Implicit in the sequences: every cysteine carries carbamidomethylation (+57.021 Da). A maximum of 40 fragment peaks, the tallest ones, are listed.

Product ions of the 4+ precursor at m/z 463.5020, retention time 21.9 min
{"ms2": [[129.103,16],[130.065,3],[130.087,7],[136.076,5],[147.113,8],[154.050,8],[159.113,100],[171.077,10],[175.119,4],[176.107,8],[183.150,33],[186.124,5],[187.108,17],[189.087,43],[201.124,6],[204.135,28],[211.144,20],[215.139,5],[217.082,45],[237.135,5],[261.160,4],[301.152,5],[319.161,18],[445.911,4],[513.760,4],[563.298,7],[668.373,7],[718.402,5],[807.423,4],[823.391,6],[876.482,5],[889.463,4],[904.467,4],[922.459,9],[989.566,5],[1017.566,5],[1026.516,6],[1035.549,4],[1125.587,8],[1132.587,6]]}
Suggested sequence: SVSELPIVHRDWLN[Deamidated]GK
Reliability: firm
Modified residues: deamidation on N14
Precursor error: +5.5 ppm
Bonds covered: 8 of 15
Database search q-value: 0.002
Measured neutral mass: 1849.979 Da
Order not fixed by the main ion series: S1-V2, S3-L5, P6-I7, R10-L13
Identified fragments: 129.10 y1-H2O, 130.09 y1-NH3, 147.11 y1, 159.11 a2, 183.15 internal-LP-CO, 186.12 y2-H2O, 187.11 b2, 189.09 internal-SE-CO, 204.14 y2, 211.14 internal-LP, 217.08 internal-SE, 237.14 internal-VH, 301.15 y5-NH3++, 319.16 y3, 445.91 y11+++, 513.76 y8++, 563.30 y9++, 668.37 y11++, 718.40 internal-PIVHRD, 889.46 y7, 1026.52 y8, 1125.59 y9

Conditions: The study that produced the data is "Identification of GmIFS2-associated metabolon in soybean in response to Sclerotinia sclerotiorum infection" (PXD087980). Sample source (organism): Glycine max. The study looks for proteins that associate with soybean isoflavone synthase 2 (GmIFS2) in stems infected with Sclerotinia sclerotiorum, to characterise the isoflavonoid metabolon linked to glyceollin biosynthesis. GmIFS2-YFP transgenic plants were pulled down with anti-GFP beads and compared with wild-type extracts spiked with recombinant YFP, with three biological replicates per group. Sample conditions: strain: Williams 82; material: stem; genotype: GmIFS2-YFP transgenic; treatment: Sclerotinia sclerotiorum infection; extract: anti-GFP co-immunoprecipitation. Protease used: trypsin. What were the spectra measured on? Q Exactive.